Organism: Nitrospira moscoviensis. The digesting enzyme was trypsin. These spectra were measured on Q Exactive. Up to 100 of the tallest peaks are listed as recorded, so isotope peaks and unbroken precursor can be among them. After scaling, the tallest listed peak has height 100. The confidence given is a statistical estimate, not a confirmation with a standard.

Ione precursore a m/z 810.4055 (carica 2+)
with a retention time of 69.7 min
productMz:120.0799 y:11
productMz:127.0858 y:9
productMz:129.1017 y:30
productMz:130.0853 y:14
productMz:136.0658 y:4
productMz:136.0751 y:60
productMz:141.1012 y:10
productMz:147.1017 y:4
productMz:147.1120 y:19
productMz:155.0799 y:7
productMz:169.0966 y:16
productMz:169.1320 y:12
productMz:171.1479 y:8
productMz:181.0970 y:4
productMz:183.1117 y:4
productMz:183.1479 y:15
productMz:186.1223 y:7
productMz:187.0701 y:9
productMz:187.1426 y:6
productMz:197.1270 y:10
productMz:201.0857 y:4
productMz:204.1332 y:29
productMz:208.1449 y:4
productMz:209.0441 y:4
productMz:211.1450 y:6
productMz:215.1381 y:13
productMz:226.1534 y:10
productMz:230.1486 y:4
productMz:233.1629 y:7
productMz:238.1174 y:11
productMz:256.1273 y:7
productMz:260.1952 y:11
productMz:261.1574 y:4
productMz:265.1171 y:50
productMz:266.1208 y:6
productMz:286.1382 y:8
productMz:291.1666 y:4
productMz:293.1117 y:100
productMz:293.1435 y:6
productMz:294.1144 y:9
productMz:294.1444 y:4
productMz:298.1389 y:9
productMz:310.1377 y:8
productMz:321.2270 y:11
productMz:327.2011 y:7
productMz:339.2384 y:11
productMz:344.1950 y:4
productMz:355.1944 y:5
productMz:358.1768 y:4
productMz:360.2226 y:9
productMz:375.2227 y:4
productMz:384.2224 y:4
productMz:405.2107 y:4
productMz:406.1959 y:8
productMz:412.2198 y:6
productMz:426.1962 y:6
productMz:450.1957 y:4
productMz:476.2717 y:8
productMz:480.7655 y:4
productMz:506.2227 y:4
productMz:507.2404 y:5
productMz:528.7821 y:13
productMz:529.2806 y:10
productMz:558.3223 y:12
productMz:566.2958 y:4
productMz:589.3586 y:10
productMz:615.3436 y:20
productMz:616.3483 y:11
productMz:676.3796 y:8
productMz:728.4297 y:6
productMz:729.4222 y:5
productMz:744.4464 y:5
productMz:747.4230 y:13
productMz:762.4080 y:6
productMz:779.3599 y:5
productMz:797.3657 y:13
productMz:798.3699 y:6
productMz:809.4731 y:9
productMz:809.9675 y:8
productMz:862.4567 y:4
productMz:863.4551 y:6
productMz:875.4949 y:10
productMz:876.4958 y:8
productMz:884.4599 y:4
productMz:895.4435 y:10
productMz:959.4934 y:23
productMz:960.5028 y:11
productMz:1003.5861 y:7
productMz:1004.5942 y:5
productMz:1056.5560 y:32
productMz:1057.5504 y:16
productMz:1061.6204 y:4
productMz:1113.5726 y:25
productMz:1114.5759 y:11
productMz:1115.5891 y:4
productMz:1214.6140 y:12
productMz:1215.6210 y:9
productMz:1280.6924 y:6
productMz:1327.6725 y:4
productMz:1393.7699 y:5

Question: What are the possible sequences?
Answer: YELTGPPDASLTDLK (confidence 99%)

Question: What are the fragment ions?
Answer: [(127.0858, "int. GP-CO"), (129.1017, "y1-H2O"), (130.0853, "y1-NH3"), (136.0751, "immonium Y"), (147.1120, "y1"), (155.0799, "int. GP"), (187.0701, "int. DA"), (187.1426, "int. LT-CO"), (197.1270, "int. LT-H2O"), (215.1381, "int. LT"), (238.1174, "int. TGP-H2O"), (256.1273, "int. TGP"), (260.1952, "y2"), (265.1171, "a2"), (266.1208, "a2 M+1"), (293.1117, "b2"), (294.1144, "b2 M+1"), (310.1377, "int. PPD"), (375.2227, "y3"), (406.1959, "b3"), (476.2717, "y4"), (507.2404, "b4"), (528.7821, "y10^2+"), (529.2806, "y10^2+ M+1"), (589.3586, "y5"), (676.3796, "y6"), (729.4222, "y7-H2O"), (747.4230, "y7"), (862.4567, "y8"), (959.4934, "y9"), (960.5028, "y9 M+1"), (1056.5560, "y10"), (1057.5504, "y10 M+1"), (1113.5726, "y11"), (1114.5759, "y11 M+1"), (1115.5891, "y11 M+2"), (1214.6140, "y12"), (1215.6210, "y12 M+1")]
Probable second peptide in the scan: KPIGSFIFLGPTGVGK [z=2] - y2 204.1332, b2 226.1534, b3 339.2384, y4 360.2226, y6 558.3223, y7 615.3436, y8 728.4297, y9 875.4949